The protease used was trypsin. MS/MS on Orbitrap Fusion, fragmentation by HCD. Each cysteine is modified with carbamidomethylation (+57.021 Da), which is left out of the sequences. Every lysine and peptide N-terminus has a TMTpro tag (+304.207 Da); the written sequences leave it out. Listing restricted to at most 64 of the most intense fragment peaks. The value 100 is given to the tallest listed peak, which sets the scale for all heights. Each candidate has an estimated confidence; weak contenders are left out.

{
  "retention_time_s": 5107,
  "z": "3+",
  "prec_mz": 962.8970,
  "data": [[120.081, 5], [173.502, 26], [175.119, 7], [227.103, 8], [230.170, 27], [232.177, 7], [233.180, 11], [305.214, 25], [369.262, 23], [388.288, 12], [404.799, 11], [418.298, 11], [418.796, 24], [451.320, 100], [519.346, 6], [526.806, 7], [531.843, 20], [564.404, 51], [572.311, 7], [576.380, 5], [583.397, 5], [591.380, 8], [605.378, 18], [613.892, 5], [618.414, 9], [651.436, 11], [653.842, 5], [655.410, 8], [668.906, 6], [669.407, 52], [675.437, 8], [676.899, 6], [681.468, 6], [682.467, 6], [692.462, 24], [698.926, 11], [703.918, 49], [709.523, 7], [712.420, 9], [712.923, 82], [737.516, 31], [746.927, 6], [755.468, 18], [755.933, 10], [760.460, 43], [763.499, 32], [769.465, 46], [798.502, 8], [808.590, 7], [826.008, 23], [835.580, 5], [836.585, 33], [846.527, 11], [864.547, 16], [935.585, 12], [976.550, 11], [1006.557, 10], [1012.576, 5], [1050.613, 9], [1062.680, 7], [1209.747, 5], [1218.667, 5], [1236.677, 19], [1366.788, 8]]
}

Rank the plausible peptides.
KVPEFQSLIGEDATAQLK
ID confidence: high, 99%

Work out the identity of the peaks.
120.081 [imm(F)], 227.103 [internal-PE], 305.214 [intact tag], 369.262 [b1^2], 418.796 [b2^2], 451.320 [y1], 531.843 [b4^2], 564.404 [y2], 605.378 [b5^2], 669.407 [b6^2], 675.437 [y3-NH3], 692.462 [y3], 703.918 [b7-H2O^2], 709.523 [a1], 712.923 [b7^2], 737.516 [b1], 760.460 [b8-H2O^2], 763.499 [y4], 769.465 [b8^2], 808.590 [a2], 826.008 [b9^2], 836.585 [b2], 864.547 [y5], 935.585 [y6], 976.550 [b12^2], 1050.613 [y7], 1062.680 [b4], 1209.747 [b5], 1236.677 [y9]